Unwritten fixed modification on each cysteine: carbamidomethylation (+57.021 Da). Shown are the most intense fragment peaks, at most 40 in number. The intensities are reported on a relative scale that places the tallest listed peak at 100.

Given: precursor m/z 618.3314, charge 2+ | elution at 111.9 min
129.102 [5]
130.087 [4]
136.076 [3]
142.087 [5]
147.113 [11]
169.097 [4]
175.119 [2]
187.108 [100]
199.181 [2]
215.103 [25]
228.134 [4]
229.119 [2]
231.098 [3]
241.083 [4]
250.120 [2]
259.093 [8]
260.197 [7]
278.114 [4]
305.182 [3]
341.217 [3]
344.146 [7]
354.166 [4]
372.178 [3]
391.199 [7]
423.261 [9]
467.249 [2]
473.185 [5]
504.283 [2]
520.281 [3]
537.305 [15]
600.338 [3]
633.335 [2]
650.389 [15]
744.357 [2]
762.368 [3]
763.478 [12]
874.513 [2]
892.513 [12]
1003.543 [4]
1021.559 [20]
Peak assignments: y_1 +K at 147.11; y_2 +L at 260.20; y_3 +Y at 423.26; y_4 +N at 537.31; y_5 +L at 650.39; y_6 +L at 763.48; y_7 +E at 892.51; y_8 +E at 1021.56; b_2 +DV at 215.10; b_3 +E at 344.15; b_4 +E at 473.19; y_1-H2O at 129.10; y_1-NH3 at 130.09; y_4-NH3 at 520.28; y_7-H2O at 874.51; y_8-H2O at 1003.54; a_2 at 187.11; internal LN at 228.13; internal VE at 229.12; internal EE-CO at 231.10; internal EE-H2O at 241.08; internal NY-CO at 250.12; internal EE at 259.09; internal NY at 278.11; internal LLN at 341.22; internal EEL-H2O at 354.17; internal EEL at 372.18; internal LNY at 391.20; internal LLNY at 504.28; imm. Y at 136.08
Best hit: DVEELLNYLK, firm
Chemical formula: C56H90N12O19; Explained intensity: 92%; Bond coverage: 8 of 9; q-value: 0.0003; Organism: Bombyx mori

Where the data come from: The material is from Bombyx mori. The sample was digested using trypsin. Spectra were acquired by HCD fragmentation; the instrument was Orbitrap Exploris 480.